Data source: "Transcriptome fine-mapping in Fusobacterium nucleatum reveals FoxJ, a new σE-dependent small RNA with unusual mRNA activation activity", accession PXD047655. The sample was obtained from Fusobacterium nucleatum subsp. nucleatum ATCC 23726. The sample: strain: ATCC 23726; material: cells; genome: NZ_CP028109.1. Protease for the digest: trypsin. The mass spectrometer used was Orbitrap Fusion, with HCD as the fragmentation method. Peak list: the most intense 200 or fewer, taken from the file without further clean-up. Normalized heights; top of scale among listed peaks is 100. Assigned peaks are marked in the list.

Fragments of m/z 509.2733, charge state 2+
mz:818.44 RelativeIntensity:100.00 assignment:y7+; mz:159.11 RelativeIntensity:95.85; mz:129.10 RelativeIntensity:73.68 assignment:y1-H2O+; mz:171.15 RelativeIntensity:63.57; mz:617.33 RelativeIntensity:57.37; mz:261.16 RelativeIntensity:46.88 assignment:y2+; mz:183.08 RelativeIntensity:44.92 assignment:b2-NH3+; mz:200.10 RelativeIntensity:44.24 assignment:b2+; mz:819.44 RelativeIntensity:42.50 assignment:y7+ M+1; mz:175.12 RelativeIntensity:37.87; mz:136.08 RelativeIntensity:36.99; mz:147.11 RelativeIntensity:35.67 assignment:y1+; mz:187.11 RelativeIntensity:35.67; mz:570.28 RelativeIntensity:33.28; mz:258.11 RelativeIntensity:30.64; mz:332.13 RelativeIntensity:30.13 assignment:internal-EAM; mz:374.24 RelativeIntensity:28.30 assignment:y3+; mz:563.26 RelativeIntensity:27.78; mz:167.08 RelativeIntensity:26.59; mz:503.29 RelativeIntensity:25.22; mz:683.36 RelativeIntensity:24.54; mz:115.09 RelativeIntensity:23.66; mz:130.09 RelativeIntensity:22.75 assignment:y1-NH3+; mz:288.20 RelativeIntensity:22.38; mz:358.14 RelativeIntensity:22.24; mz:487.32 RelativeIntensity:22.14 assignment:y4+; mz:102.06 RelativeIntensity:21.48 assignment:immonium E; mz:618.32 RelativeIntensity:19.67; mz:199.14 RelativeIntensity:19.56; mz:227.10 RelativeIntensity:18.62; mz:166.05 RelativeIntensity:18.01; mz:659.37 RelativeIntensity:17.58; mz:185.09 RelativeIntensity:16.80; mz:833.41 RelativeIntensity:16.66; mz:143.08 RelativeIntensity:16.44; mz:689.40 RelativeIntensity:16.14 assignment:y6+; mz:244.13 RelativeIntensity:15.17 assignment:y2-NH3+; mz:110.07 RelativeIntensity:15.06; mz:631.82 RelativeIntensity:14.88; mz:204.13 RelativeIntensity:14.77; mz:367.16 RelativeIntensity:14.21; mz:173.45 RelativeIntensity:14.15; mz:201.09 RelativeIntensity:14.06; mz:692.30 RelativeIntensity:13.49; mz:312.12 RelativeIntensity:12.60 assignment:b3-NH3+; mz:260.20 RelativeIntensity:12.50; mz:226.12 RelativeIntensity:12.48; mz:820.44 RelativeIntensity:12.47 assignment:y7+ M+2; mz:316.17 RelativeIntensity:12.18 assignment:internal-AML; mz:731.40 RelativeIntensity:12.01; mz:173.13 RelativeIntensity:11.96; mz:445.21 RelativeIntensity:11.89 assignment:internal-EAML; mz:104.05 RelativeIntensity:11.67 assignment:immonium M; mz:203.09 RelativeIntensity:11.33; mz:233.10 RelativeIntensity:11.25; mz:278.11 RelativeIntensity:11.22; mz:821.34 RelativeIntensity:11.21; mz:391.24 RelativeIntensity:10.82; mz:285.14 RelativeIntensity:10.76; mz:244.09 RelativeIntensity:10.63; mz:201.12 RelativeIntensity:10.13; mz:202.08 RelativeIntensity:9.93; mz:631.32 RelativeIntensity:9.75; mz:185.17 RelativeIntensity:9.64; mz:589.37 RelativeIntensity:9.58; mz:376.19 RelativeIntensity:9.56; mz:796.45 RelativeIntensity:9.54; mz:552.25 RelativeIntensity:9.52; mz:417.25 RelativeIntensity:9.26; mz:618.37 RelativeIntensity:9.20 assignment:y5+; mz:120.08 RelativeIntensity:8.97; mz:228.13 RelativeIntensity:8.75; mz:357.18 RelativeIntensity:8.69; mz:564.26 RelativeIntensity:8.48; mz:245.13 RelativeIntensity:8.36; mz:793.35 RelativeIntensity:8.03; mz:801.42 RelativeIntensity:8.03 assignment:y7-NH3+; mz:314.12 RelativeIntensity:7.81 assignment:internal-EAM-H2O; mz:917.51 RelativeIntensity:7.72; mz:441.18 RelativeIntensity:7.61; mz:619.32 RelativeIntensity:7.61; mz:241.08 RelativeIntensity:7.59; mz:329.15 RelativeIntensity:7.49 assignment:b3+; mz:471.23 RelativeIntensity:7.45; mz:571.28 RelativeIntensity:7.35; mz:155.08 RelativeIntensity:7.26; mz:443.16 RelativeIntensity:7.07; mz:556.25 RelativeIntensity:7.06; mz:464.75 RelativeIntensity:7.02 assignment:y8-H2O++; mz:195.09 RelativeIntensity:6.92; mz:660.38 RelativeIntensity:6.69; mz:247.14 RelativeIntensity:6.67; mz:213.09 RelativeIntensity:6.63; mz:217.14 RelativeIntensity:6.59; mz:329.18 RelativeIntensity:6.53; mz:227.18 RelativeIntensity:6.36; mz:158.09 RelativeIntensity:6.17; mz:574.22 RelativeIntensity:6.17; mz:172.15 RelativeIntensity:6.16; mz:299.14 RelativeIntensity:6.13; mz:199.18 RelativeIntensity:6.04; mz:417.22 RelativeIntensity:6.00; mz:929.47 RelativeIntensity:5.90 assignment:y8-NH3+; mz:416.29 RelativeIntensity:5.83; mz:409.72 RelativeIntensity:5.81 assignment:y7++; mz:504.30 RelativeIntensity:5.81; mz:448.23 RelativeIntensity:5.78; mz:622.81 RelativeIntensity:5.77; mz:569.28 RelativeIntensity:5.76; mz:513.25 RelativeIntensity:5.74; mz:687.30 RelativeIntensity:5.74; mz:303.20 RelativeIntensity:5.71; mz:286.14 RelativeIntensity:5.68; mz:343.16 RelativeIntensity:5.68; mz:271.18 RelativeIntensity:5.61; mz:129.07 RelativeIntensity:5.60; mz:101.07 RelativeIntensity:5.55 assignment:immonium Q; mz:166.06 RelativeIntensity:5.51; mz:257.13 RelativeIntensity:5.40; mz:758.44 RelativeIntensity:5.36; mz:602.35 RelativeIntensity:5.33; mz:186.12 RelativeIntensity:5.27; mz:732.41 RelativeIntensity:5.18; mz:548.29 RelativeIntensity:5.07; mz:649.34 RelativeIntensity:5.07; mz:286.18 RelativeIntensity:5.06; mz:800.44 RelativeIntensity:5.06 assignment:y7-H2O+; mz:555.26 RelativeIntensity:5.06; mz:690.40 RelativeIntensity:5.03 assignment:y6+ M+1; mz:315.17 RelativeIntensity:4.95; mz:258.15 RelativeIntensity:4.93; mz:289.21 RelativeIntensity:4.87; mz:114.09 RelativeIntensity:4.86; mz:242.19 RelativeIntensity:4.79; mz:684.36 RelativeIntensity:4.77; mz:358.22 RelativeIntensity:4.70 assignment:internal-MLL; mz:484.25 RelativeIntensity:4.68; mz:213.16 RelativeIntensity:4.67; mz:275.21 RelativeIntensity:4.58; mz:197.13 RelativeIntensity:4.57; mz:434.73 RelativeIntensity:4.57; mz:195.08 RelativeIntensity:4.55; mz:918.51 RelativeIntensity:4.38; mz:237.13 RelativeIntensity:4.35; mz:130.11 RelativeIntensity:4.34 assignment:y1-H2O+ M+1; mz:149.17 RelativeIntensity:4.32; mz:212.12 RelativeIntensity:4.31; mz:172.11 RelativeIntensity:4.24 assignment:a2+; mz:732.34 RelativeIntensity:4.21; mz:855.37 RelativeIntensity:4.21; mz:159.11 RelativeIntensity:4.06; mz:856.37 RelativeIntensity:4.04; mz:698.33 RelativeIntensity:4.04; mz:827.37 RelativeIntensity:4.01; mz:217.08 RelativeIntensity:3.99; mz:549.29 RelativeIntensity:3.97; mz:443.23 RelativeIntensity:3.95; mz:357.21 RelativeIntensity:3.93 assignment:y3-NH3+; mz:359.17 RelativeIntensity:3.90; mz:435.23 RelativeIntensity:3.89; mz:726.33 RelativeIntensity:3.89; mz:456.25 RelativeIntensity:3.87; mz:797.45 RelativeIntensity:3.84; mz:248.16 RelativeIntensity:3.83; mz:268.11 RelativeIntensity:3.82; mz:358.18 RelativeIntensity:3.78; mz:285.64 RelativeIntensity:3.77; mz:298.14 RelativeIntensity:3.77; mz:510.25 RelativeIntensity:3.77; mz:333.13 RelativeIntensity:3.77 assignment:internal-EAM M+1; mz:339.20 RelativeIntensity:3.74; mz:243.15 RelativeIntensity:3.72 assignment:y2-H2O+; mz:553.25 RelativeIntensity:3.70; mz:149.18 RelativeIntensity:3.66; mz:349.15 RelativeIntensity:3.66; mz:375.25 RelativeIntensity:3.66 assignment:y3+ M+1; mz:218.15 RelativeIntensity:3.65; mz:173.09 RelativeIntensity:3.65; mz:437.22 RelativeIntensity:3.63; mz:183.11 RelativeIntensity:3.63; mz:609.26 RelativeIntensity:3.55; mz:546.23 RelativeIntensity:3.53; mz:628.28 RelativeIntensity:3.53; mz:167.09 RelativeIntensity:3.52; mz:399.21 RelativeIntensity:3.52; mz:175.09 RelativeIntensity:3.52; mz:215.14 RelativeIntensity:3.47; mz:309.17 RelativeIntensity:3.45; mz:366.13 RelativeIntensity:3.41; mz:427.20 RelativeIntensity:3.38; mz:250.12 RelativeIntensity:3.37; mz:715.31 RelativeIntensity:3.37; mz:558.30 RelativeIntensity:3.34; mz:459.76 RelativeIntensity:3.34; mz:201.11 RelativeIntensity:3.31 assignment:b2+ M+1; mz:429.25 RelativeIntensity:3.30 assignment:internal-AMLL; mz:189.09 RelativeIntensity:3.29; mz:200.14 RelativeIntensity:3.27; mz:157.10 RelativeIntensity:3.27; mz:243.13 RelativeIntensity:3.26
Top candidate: AQEAMLLNK - near certain, 99%
Mods: none; Molecular formula: C43H76N12O14S; Calculated monoisotopic mass: 1016.5325 Da; Precursor error: -0.4 ppm; Explained intensity: 31%; Bonds covered: 7 of 8; Residues whose order the peaks leave open: A1-Q2
Apparently also in the isolation window: KYYNYLIGHNSR [z=3] - y1+ = 175.12 | y3+ = 376.19 | y4+ = 513.25 | y5+ = 570.28 | y6+ = 683.36 | y7+ = 796.45